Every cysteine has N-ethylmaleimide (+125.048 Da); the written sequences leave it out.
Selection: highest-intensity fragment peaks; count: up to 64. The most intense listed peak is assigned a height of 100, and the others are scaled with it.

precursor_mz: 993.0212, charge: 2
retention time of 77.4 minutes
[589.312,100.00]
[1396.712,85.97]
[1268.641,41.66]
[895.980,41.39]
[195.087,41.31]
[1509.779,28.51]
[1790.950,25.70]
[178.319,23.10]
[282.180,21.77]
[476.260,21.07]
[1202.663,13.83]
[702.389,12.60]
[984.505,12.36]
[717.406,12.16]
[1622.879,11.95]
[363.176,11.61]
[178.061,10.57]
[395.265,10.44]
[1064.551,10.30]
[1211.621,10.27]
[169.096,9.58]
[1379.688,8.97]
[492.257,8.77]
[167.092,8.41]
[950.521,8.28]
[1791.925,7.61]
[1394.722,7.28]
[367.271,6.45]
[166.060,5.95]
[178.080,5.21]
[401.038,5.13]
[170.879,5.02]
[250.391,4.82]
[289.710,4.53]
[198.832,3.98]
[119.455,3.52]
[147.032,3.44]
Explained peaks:
m/z 492.257: y4
m/z 589.312: y5
m/z 702.389: y6
m/z 950.521: y8
m/z 1064.551: y9
m/z 1211.621: y10
m/z 1268.641: y11
m/z 1509.779: y13
m/z 1622.879: y14
m/z 1790.950: y16
m/z 895.980: y16(2+)
m/z 195.087: b2
m/z 363.176: b4
m/z 476.260: b5
m/z 717.406: b7
m/z 1396.712: b13
m/z 1379.688: b13-17
m/z 167.092: a2
m/z 984.505: precursor-17(2+)
m/z 169.096: internal PA
m/z 282.180: internal PAL
m/z 395.265: internal PALI
ID: GHPALIQGFNTFLPPGYR (prob. 0.99)
Monoisotopic mass: 1984.0319 Da | Mass error: -2.0 ppm | Share of listed intensity explained: 83% | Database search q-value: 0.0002 | Precursor neutral mass: 1984.028 Da

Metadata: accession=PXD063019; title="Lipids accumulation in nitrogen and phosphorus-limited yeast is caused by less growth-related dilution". The study covers Yarrowia lipolytica and Rhodotorula toruloides. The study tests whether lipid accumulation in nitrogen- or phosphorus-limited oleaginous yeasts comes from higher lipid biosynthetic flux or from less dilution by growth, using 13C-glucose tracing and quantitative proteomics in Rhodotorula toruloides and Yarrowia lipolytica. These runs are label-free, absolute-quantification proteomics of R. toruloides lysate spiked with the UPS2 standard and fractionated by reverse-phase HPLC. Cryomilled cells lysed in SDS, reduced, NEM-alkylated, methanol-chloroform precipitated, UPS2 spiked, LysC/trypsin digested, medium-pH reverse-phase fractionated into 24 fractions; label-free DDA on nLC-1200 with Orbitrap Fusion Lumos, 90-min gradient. Experimental condition: strain: IFO0880; material: cells; method: label-free data-dependent acquisition, Orbitrap Fusion Lumos. The protein sample was treated with trypsin for digestion. The method of fragmentation was HCD.